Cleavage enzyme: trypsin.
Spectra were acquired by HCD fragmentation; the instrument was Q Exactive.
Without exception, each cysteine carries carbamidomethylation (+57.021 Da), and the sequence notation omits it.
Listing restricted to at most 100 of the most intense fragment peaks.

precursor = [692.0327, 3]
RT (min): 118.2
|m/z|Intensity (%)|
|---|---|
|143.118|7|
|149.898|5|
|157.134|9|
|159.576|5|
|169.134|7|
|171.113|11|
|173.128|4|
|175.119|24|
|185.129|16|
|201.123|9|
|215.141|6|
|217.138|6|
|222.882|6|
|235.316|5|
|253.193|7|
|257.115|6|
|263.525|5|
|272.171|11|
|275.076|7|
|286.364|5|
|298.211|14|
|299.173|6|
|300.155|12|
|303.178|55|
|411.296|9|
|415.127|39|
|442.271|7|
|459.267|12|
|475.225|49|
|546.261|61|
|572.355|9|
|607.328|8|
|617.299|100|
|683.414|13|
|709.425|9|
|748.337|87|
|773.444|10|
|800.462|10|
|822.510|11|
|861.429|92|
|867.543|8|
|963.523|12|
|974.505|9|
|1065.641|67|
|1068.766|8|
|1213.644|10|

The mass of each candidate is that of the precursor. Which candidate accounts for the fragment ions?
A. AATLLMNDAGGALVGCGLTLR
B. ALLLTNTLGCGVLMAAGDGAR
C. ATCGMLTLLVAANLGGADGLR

Final answer: B, ALLLTNTLGCGVLMAAGDGAR. Compare the matched b and y ions: 1 for A, 11 for B and 1 for C.

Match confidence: 0.99
Peak annotations: 143.118 = int LG-CO, 157.134 = a2, 171.113 = int LG, 175.119 = y1, 185.129 = b2, 215.141 = int LT, 298.211 = b3, 303.178 = y3, 411.296 = b4, 475.225 = y5, 546.261 = y6, 617.299 = y7, 709.425 = b7-H2O, 748.337 = y8, 822.510 = b8-H2O, 861.429 = y9, 1213.644 = b12